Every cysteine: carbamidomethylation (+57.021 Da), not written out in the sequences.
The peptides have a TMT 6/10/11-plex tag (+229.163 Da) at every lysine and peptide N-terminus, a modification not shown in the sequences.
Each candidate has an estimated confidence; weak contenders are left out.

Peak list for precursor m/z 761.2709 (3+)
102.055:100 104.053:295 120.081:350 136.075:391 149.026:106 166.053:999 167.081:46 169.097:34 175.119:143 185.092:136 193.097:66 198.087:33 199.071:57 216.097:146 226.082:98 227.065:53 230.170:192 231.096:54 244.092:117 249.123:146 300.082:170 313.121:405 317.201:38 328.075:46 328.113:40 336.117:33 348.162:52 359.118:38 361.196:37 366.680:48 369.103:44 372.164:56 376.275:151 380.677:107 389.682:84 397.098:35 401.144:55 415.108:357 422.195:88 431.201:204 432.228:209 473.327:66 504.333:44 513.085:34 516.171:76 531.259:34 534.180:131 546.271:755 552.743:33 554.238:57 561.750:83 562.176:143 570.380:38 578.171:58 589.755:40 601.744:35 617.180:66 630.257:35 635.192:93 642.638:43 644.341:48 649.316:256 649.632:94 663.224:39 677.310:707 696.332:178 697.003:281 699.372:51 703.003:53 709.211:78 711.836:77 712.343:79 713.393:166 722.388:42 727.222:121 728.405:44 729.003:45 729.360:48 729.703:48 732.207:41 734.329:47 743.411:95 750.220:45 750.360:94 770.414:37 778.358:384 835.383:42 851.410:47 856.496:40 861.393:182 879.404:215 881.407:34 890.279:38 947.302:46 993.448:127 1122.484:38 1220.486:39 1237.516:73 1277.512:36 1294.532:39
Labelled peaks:
mz,ion
166.053,y1 +M(+15.99)
313.121,y2 +F
317.201,b1 +S
432.228,b2 +D
546.271,b3 +N
677.310,b4 +M
778.358,b5 +T
879.404,b6 +T
993.448,b7 +N
1122.484,b8 +E
1237.516,b9 +D
1294.532,b10 +G
249.123,y2-CH4SO
727.222,y6-H3PO4
890.279,y7-H3PO4
947.302,y8-H3PO4
861.393,b6-H2O
1220.486,b9-NH3
1277.512,b10-NH3
649.316,a4
750.360,a5
851.410,a6
198.087,int(TN-H2O)
216.097,int(TN)
226.082,int(NE-H2O)
244.092,int(NE)
336.117,int(DGY)
359.118,int(NED)
513.085,int(DS(+79.97)DD)
102.055,imm E
104.053,imm M
120.081,imm F
136.075,imm Y
230.170,tag ion
Sequences that fit:
  SDNMTTNEDGYDS(+79.97)DDFM(+15.99) | confident, 98%
Calculated mass: 2280.7915 Da
Precursor error: -0.3 ppm
Explained intensity: 57%
Source protein: Coiled-coil domain-containing protein 25 (ccdc25, Q7T312)

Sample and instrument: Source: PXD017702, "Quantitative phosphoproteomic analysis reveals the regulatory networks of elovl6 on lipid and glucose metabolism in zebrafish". Material from Danio rerio was analysed. Experimental condition: material: liver; extract: IMAC phosphopeptide enrichment; tmt mix: wild type and elovl6 knockout livers. Proteolysis was carried out with trypsin. Fragmentation by HCD; spectra measured on Q Exactive Plus.